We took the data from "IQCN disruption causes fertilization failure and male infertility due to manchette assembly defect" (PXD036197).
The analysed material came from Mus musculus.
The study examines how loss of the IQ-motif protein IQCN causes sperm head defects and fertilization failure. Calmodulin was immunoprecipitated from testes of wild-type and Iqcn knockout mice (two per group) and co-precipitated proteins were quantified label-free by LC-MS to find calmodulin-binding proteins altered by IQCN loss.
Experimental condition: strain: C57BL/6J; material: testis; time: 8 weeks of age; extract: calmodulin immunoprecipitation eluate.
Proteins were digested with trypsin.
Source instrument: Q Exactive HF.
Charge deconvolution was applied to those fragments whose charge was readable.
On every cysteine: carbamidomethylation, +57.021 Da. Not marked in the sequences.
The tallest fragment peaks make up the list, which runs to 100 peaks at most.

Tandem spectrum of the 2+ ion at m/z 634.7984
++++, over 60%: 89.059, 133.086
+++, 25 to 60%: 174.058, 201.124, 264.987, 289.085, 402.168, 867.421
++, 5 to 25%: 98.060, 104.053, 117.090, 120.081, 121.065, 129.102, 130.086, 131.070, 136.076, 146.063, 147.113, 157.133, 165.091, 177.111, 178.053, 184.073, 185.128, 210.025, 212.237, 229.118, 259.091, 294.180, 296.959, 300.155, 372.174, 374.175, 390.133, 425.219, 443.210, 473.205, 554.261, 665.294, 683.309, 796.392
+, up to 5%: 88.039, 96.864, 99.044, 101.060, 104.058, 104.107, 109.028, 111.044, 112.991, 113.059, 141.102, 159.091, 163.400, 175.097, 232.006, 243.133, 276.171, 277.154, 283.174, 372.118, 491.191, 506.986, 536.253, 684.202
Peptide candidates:
1) [Acetyl]-MDLAIEEMFK 99%
Modifications: acetylation on the N-terminus
Monoisotopic mass: 1267.5828 Da
Explained intensity: 44%
Backbone bonds with an ion: 9 of 9
Source protein: Thioredoxin domain containing 2 (spermatozoa) (Txndc2, H7BX21)
Location: 1-10
Organism: Mus musculus
Neutral mass: 1267.582 Da
Annotated peaks:
* 147.113 = y1
* 294.180 = y2
* 425.219 = y3
* 554.261 = y4
* 683.309 = y5
* 796.392 = y6
* 867.421 = y7
* 174.058 = b1
* 289.085 = b2
* 402.168 = b3
* 473.205 = b4
* 129.102 = y1-H2O
* 130.086 = y1-NH3
* 276.171 = y2-H2O
* 277.154 = y2-NH3
* 536.253 = y4-H2O
* 665.294 = y5-H2O
* 146.063 = a1
* 374.175 = a3
* 300.155 = internal DLA
* 372.118 = internal EEM-H2O
* 372.174 = internal IEE
* 390.133 = internal EEM
* 443.210 = internal AIEE
* 88.039 = imm(D)
* 104.053 = imm(M)
* 120.081 = imm(F)